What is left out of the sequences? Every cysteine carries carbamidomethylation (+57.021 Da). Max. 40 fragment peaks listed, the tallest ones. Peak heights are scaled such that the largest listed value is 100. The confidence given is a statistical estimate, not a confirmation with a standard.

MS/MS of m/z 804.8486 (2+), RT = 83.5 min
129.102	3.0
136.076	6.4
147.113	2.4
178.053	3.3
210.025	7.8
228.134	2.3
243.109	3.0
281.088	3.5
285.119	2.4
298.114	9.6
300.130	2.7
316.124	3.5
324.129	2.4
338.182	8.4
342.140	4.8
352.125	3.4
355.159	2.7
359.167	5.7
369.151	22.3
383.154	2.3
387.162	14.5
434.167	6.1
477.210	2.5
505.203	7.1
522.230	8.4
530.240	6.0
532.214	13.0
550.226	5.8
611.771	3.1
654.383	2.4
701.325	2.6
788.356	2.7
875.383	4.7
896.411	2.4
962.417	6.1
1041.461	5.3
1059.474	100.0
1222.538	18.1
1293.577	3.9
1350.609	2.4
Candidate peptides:
1. SGGGGAYPSSSTFDRY, 0.99
PTMs: none | Formula: C69H97N19O26 | Precursor mass error: -1.6 ppm | Matched intensity: 79% | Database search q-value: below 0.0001 | Measured neutral mass: 1607.683 Da
Interpreted peaks:
136.076,Imm-Y
243.109,int GGGA
298.114,b5-H2O
316.124,b5
338.182,y2
359.167,a6
369.151,b6-H2O
387.162,b6
522.230,a7
530.240,y9^2
532.214,b7-H2O
550.226,b7
611.771,y10^2
701.325,y5
788.356,y6
875.383,y7
962.417,y8
1041.461,y9-H2O
1059.474,y9
1222.538,y10
1293.577,y11

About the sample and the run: The analysed material came from Arabidopsis thaliana. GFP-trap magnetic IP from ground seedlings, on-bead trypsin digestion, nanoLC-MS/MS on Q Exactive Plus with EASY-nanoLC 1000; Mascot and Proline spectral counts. Experimental condition: material: seedlings, GFP immunoprecipitate. Proteolysis: trypsin. The spectra were recorded on Q Exactive Plus.